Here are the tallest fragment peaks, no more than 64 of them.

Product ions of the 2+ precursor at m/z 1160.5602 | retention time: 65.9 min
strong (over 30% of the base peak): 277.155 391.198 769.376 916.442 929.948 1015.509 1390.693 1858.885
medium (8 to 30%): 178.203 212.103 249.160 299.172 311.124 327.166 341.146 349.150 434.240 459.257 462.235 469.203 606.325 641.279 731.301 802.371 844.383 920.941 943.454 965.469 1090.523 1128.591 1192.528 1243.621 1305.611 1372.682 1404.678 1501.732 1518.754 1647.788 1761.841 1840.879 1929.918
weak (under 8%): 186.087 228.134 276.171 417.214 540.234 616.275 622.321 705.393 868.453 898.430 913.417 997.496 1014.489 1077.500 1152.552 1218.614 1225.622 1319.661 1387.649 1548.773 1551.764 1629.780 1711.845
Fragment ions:
- 311.124: y2 +YE
- 540.234: y5 +AGT
- 641.279: y6 +T
- 769.376: y7 +K
- 916.442: y8 +F
- 1015.509: y9 +V
- 1128.591: y10 +I
- 1243.621: y11 +D
- 622.321: y11(2+)
- 1390.693: y12 +F
- 1518.754: y13 +Q
- 1647.788: y14 +E
- 1761.841: y15 +N
- 1858.885: y16 +P
- 929.948: y16(2+)
- 1929.918: y17 +A
- 965.469: y17(2+)
- 277.155: b2 +YL
- 391.198: b3 +N
- 462.235: b4 +A
- 802.371: b7 +PNE
- 1077.500: b9 +QF
- 1192.528: b10 +D
- 1305.611: b11 +I
- 1404.678: b12 +V
- 1551.764: b13 +F
- 898.430: y8-H2O
- 997.496: y9-H2O
- 1225.622: y11-H2O
- 1372.682: y12-H2O
- 1501.732: y13-NH3
- 1629.780: y14-H2O
- 1840.879: y16-H2O
- 920.941: y16-H2O(2+)
- 1387.649: b12-NH3
- 249.160: a2
- 434.240: a4
- 186.087: NA internal
- 212.103: PN internal
- 228.134: LN internal
- 276.171: FK internal
- 299.172: LNA internal
- 341.146: PNE internal
- 469.203: PNEQ internal
- 616.275: PNEQF internal
- 731.301: PNEQFD internal
Candidate: YLNAPNEQFDIVFKTAGTYE, 0.99
Mods: none
Chemical formula: C107H154N24O34
Calculated mass: 2319.1059 Da
Matched intensity: 84%
Bond coverage: 15 of 19
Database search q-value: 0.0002
Organism: Physcomitrium patens
Observed mass: 2319.106 Da
Stretches of unproven order: Y1-L2, A16-T18, Y19-E20

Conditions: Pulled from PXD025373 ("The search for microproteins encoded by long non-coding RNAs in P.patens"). organism=Physcomitrium patens. Peptidomic mass spectrometry of the moss Physcomitrella patens was used to validate translation of small open reading frames predicted in long non-coding RNAs. Recorded for this sample: material: gametophore; extract: endogenous peptides. The workflow contained no protease digestion step. Mass spectrometer: Q Exactive HF. Fragmentation method: HCD.